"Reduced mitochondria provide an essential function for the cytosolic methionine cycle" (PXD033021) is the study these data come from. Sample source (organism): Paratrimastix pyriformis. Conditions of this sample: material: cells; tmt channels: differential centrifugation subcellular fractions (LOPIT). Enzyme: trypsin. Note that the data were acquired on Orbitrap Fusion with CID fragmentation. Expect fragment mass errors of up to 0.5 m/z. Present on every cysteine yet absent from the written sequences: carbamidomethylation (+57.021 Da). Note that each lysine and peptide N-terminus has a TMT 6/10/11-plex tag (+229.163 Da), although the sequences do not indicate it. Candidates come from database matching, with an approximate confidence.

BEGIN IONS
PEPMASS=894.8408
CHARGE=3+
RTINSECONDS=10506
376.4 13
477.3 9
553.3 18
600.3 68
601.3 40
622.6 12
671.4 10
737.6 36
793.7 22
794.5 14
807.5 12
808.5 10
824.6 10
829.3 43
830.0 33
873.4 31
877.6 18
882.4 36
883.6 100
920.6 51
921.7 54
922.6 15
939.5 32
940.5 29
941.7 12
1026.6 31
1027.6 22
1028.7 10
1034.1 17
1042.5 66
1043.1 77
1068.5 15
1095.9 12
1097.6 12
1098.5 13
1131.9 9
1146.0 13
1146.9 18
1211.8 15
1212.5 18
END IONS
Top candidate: TLSYLLPIINDLASGPNAPQISR (90%)
Modified residues: only the fixed ones
Precursor mass error: +1.9 ppm
Backbone bonds with an ion: 8 of 22
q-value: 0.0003
Protein's organism: Paratrimastix pyriformis
Measured neutral mass: 2681.501 Da
Residues whose order the peaks leave open: T1-L5, P7-L12, P16-N17, P19-R23
Peak assignments: y5 at 600.3, y6 at 671.4, y8 at 882.4, y9 at 939.5, y10 at 1026.6, y11 at 1097.6, b5 at 807.5, b6 at 920.6, b12++ at 793.7, b13++ at 829.3, b18++ at 1042.5, y16-H2O++ at 824.6, y10 isotope at 1027.6